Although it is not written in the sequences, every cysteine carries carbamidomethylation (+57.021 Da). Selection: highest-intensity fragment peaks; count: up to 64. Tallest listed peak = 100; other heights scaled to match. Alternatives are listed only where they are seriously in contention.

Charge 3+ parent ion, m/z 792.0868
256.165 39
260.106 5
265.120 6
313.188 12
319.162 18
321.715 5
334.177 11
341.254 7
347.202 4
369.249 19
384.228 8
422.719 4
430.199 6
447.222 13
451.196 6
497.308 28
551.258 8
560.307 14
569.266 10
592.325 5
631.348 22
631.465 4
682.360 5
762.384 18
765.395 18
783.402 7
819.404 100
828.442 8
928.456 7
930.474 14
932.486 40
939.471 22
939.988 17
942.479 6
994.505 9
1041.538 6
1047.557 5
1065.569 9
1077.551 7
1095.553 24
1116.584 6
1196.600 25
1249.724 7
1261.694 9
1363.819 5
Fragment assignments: y_8 (819.404), y_9 (932.486), b_3 (256.165), b_5 (497.308), y_11 (1196.600), y_10 (1095.553), y_6 (631.348), y_18^2+ (939.471), b_4 (369.249), y_3 (319.162), y_7 (762.384), y_18-H2O^2+ (930.474), y_5 (560.307), y_4 (447.222), int. ALQ (313.188), int. YLG (334.177), int. PGNAQT (569.266), y_19-H2O^2+ (994.505), b_13-H2O (1261.694), b_11 (1065.569), y_10-H2O (1077.551), a_4 (341.254), int. TY (265.120), y_4-NH3 (430.199), b_11-H2O (1047.557), int. GMA (260.106)
Suggested sequence: ALALQPGNAQTLTYLGMALQGDK
Conf.: high
Other possibilities: none close
Elemental formula: C104H172N28O33S
Precursor mass error: +1.0 ppm
Explained intensity: 78%
Cleavages seen: 13 of 22
Protein's organism: Myxococcus xanthus
Measured neutral mass: 2373.239 Da

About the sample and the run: Organism of origin: Myxococcus xanthus DK 1622. Conditions of this sample: strain: DK1622 background; material: cells. Cleavage enzyme: trypsin. Acquired on Orbitrap Exploris 480 with HCD.